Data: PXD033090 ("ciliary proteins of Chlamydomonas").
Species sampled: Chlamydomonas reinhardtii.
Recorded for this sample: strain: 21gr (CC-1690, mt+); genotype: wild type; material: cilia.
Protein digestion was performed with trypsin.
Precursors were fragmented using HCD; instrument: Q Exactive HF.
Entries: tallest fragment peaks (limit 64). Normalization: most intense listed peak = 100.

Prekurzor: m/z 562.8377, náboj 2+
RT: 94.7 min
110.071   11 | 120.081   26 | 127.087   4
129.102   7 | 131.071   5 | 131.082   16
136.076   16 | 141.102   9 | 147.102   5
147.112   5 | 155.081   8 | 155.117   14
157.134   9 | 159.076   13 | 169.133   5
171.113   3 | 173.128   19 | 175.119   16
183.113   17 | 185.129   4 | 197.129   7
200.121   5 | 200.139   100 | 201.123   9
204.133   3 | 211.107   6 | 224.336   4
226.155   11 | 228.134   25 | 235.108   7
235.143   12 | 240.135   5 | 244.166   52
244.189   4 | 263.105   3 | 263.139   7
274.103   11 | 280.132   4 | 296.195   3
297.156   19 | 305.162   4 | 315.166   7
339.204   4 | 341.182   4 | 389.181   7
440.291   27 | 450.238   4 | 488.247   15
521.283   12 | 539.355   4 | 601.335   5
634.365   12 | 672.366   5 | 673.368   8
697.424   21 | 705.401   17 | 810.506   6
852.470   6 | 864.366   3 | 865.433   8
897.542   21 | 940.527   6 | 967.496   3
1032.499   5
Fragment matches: 147.11: y1 +K; 244.17: y2 +P; 440.29: y4 +PV; 539.36: y5 +V; 697.42: y7 +GT; 810.51: y8 +I; 897.54: y9 +S; 228.13: b2 +NI; 315.17: b3 +S; 129.10: y1-H2O; 226.16: y2-H2O; 211.11: b2-NH3; 297.16: b3-H2O; 200.14: a2; 131.08: internal-GT-CO; 159.08: internal-GT; 169.13: internal-VP-CO; 171.11: internal-IG; 173.13: internal-IS-CO; 183.11: internal-IS-H2O; 197.13: internal-VP; 201.12: internal-IS; 296.20: internal-VPV
Best hit: NISIGTVPVPK
Reliability: 99%
Matched intensity: 56%
Backbone bonds with an ion: 7 of 10
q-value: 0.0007
From protein: Enoyl reductase (ER) domain-containing protein (CHLRE_11g476550v5, A8J6Y3)
Protein's organism: Chlamydomonas reinhardtii
Precursor neutral mass: 1123.661 Da